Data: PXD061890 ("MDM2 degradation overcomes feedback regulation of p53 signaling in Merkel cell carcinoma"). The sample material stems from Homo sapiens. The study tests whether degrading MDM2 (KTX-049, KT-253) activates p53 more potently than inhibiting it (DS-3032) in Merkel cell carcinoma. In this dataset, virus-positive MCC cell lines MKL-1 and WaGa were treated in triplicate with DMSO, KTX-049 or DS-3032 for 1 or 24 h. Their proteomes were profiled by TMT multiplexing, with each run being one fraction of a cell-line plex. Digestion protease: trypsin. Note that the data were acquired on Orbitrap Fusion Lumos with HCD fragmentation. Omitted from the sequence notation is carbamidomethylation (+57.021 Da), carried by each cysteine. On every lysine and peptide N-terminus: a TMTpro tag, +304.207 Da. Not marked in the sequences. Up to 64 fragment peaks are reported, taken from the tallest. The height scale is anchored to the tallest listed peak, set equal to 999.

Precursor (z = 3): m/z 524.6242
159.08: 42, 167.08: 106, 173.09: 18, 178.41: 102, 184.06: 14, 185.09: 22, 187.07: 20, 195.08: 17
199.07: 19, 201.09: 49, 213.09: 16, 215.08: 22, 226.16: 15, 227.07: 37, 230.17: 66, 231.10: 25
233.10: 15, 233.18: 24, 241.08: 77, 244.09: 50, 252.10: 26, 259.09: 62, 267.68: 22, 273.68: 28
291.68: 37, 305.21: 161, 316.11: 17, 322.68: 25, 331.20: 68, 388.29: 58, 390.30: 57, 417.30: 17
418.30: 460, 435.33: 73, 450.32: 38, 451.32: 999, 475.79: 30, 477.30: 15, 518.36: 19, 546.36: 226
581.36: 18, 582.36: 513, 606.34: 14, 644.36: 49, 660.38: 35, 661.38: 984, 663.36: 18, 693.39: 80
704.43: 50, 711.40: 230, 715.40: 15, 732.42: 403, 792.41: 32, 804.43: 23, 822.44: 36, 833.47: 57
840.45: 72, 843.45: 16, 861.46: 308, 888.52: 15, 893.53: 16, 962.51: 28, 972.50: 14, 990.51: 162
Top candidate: LQDAEEMK
P(correct): 99%
Mods: only the fixed ones
Molecular formula: C55[13C]14H116N12[15N]4O22S
Calculated monoisotopic mass: 1570.8522 Da
Precursor mass error: -0.9 ppm
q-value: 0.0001
Stretches of unproven order: none
Fragment ions: 451.32 (y(1)), 661.38 (b(3)), 582.36 (y(2)), 418.30 (b(1)), 732.42 (b(4)), 861.46 (b(5)), 711.40 (y(3)), 546.36 (b(2)), 990.51 (b(6)), 305.21 (cleaved tag), 693.39 (y(3)-H2O), 241.08 (int(EE-H2O)), 840.45 (y(4)), 259.09 (int(EE)), 390.30 (a(1)), 833.47 (a(5)), 244.09 (int(QD)), 704.43 (a(4)), 644.36 (b(3)-NH3), 201.09 (int(AE)), 159.08 (int(DA-CO)), 291.68 (y(2)++), 822.44 (y(4)-H2O), 962.51 (a(6)), 231.10 (int(EE-CO)), 187.07 (int(DA)), 518.36 (a(2)), 173.09 (int(AE-CO)), 316.11 (int(DAE)), 843.45 (b(5)-H2O), 226.16 (y(1)++), 715.40 (b(4)-NH3), 972.50 (b(6)-H2O)